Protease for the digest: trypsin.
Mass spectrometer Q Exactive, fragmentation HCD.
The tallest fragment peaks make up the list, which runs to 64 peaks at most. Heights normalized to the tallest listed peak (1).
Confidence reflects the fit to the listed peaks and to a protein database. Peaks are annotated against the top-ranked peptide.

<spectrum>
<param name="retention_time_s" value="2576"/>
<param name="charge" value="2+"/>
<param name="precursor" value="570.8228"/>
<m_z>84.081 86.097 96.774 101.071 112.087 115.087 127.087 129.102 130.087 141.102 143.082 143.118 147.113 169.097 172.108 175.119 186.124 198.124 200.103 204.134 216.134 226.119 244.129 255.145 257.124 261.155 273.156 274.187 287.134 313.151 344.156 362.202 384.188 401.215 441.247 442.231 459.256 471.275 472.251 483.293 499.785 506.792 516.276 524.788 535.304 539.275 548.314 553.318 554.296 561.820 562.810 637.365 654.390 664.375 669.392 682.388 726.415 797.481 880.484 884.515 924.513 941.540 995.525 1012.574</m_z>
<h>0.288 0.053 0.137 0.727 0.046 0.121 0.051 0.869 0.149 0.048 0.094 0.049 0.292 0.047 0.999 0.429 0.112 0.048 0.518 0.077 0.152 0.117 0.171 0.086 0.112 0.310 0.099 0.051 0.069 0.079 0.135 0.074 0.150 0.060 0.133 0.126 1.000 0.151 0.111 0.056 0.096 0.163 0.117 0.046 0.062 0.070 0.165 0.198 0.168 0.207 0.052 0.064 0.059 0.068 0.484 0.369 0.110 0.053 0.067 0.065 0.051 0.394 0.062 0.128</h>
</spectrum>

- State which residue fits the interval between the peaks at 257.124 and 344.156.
  gap=87.032; residue=serine (S); residue mass=87.032

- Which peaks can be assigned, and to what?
  147.11: y1+ +K; 261.16: y2+ +N; 362.20: y3+ +T; 459.26: y4+ +P; 669.39: y6+ +PI; 797.48: y7+ +K; 884.52: y8+ +S; 941.54: y9+ +G; 471.28: y9++; 1012.57: y10+ +A; 506.79: y10++; 200.10: b2+ +[Carbamidomethyl]-AA; 257.12: b3+ +G; 344.16: b4+ +S; 472.25: b5+ +K; 682.39: b7+ +PI; 880.48: b9+ +PT; 129.10: y1-H2O+; 130.09: y1-NH3+; 244.13: y2-NH3+; 441.25: y4-H2O+; 442.23: y4-NH3+; 924.51: y9-NH3+; 664.38: b7-H2O+; 101.07: a1+; 172.11: a2+; 654.39: a7+; 561.82: precursor-H2O++; 198.12: int SK-H2O; 216.13: int SK; 255.15: int GSK-H2O; 273.16: int GSK; 313.15: int PTN; 84.08: imm K-NH3; 86.10: imm L/I

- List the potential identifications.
  [Carbamidomethyl]-AAGSKPIPTNK
Confidence: strong

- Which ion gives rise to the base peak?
  For m/z 459.256, the assignment is y4+: the last 4 residues (PTNK), charge 1+.

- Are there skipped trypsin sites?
  No site was missed.